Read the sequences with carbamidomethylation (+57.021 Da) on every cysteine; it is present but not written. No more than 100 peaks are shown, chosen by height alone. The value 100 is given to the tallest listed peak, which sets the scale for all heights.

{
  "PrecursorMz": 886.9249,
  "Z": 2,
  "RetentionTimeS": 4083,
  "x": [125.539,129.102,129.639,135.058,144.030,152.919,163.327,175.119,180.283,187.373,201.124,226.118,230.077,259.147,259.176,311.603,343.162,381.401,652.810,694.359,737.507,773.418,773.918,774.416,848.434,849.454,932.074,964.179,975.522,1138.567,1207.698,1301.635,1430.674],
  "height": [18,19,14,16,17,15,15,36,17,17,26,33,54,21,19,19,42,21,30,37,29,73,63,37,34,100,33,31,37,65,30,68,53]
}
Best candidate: NDIEYYSETQELLR, 90%
Modifications: none | Bond coverage: 6 of 13 | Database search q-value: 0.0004 | Protein: Ubiquitin carboxyl-terminal hydrolase CYLD (Cyld, Q80TQ2) | Position in protein: 624-637 | Taxon: Mus musculus | Measured neutral mass: 1771.835 Da | Order taken from the database: N1-D2, S7-L13
Peaks accounted for: 175.12 (y1); 230.08 (b2); 343.16 (b3); 975.52 (y8); 1138.57 (y9); 1301.64 (y10); 1430.67 (y11)

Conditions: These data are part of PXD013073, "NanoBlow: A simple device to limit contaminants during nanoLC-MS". Organism: Mus musculus. The study tests a simple gas-curtain device (NanoBlow) that keeps contaminant ions out of the mass spectrometer inlet during nanoLC-MS. A mouse brain tryptic digest was injected repeatedly at two peptide loads to follow contaminant build-up and peptide identifications over many injections. Recorded for this sample: material: brain tryptic digest; dose: 100 ng peptide injected. Digestion: trypsin. Fragment spectra were generated by HCD and measured on Q Exactive.